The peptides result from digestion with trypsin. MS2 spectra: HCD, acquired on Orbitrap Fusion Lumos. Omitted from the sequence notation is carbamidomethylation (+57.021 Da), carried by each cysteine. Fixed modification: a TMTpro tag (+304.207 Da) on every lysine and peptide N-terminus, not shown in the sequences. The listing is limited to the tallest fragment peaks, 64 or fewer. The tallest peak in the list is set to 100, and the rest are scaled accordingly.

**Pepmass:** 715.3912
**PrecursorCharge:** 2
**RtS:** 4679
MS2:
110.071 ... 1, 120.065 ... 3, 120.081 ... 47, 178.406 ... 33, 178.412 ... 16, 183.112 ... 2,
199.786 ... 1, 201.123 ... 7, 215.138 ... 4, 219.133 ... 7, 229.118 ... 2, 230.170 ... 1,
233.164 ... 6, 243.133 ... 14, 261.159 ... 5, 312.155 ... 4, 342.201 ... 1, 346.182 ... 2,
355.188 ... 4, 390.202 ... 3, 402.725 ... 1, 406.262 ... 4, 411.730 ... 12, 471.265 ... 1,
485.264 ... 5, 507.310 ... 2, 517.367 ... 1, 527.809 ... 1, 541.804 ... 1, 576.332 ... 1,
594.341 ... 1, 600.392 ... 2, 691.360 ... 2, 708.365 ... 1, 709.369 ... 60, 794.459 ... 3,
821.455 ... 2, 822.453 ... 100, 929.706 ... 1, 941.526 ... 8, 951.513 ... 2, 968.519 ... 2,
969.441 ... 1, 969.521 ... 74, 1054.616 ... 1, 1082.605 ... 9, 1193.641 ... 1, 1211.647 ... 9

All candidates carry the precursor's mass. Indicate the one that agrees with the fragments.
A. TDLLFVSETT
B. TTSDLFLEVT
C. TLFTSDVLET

B, sequence TTSDLFLEVT.

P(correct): 99%
Fragment assignments:
* 120.065 = y1
* 120.081 = F immonium
* 201.123 = y2-H2O
* 215.138 = LE-CO internal
* 219.133 = y2
* 229.118 = DL internal
* 233.164 = LF-CO internal
* 243.133 = LE internal
* 261.159 = LF internal
* 342.201 = LEV internal
* 390.202 = FLE internal
* 406.262 = b1
* 507.310 = b2
* 576.332 = b3-H2O
* 594.341 = b3
* 691.360 = b4-H2O
* 709.369 = b4
* 794.459 = a5
* 822.453 = b5
* 941.526 = a6
* 951.513 = b6-H2O
* 969.521 = b6
* 1054.616 = a7
* 1082.605 = b7
* 1193.641 = b8-H2O
* 1211.647 = b8